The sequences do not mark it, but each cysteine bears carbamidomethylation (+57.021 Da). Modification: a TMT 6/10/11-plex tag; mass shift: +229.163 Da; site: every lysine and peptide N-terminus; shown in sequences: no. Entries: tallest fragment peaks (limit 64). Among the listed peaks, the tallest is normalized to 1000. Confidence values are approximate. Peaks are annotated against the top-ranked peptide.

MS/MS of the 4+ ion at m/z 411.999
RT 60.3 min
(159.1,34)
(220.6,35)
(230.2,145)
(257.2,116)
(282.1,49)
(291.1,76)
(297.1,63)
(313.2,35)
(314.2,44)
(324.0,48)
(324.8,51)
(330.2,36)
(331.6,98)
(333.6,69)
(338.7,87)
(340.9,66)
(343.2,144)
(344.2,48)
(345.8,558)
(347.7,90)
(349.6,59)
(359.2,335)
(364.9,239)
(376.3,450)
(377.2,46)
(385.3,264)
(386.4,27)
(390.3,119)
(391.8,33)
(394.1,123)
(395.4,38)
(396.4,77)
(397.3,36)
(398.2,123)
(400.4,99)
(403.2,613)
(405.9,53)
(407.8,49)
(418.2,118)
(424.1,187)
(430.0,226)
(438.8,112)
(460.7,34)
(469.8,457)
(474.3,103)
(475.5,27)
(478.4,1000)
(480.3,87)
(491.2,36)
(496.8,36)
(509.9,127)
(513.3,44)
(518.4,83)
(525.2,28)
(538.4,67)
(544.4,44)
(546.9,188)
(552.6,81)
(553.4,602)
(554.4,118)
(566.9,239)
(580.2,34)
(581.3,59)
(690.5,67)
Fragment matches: y1 (376.3); y2 (513.3); y5(2+) (385.3); y6(2+) (478.4); y7(2+) (546.9); b1 (343.2); b3 (553.4); b4 (690.5); b4(2+) (345.8); b5(2+) (438.8); b6(2+) (474.3); b7(2+) (509.9); b8(2+) (566.9); b9(3+) (424.1); b5-H2O(2+) (430.0); y2(2+) or y5(3+) (257.2); Imm-W (159.1); y1+i (377.2); b3+i (554.4)
Interpretation: IPLHWAANHK
ID confidence: very strong
Elemental formula: C72[13C]8H123N19[15N]2O16 | Theoretical neutral mass: 1643.9666 Da | Cleavages seen: 8 of 9 | From protein: Inversin (INVS, Q9Y283) | Organism: Homo sapiens | Measured neutral mass: 1643.967 Da | Residues whose order the peaks leave open: P2-L3

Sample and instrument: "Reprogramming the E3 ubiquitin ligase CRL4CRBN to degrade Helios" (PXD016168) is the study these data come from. The sample is from Homo sapiens. Conditions of this sample: run type: fraction series; strain: Jurkat; material: cells; health: T-cell acute lymphoblastic leukemia cell line; time: 4 hours; tmt channels: vehicle (DMSO) x3, ALV1 1 µM, ALV2 1 µM; fraction: 6. Peptides were generated by digestion with trypsin. Instrument = Orbitrap Fusion Lumos; fragmentation = CID. MS2 resolution: low (0.5 m/z tolerance).